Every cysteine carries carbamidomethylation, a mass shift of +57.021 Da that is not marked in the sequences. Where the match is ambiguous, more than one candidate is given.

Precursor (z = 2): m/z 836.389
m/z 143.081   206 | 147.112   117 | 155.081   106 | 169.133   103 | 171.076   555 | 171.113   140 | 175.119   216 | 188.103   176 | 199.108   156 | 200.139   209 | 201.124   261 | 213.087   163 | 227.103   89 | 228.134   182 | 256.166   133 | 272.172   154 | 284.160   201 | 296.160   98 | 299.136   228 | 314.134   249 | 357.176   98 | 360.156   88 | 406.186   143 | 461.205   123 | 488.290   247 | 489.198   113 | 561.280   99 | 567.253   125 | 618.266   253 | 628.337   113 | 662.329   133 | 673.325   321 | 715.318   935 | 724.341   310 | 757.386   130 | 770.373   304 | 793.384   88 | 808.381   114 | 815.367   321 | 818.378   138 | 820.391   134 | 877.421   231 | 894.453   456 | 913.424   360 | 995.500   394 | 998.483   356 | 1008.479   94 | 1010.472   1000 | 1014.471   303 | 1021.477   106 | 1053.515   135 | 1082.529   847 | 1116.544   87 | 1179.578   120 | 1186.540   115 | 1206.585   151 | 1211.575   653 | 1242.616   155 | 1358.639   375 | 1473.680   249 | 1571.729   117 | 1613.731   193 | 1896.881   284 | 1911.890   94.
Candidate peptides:
- TPDFESTGLYSAMPR 99%
Modifications: none | Explained intensity: 32% | Bond coverage: 10 of 14 | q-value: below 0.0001 | Species: Homo sapiens
Assigned peaks: 175.12 y1; 272.17 y2; 561.28 y5; 724.34 y6; 894.45 y8; 995.50 y9; 1082.53 y10; 1211.58 y11; 1358.64 y12; 1473.68 y13; 199.11 b2; 314.13 b3; 461.21 b4; 877.42 y8-NH3; 171.11 a2; 360.16 PDF internal; 489.20 PDFE internal

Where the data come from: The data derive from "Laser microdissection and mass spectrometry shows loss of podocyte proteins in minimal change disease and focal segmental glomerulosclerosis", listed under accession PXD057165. This one is from Homo sapiens. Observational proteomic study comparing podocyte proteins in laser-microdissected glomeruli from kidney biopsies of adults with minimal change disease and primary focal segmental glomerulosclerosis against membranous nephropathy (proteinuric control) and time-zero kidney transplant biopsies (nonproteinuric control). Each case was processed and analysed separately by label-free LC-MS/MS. FFPE kidney sections on PEN slides, deparaffinized; glomeruli laser-microdissected; proteins extracted by heating at 98°C in Tris/zwittergent, reduced with TCEP, alkylated with iodoacetamide, digested with trypsin/LysC; label-free LC-MS/MS on Q Exactive. Sample details: material: kidney glomeruli (laser-microdissected, FFPE biopsy); clinical group: membranous nephropathy. Proteolysis was carried out with trypsin. Instrument used: Q Exactive.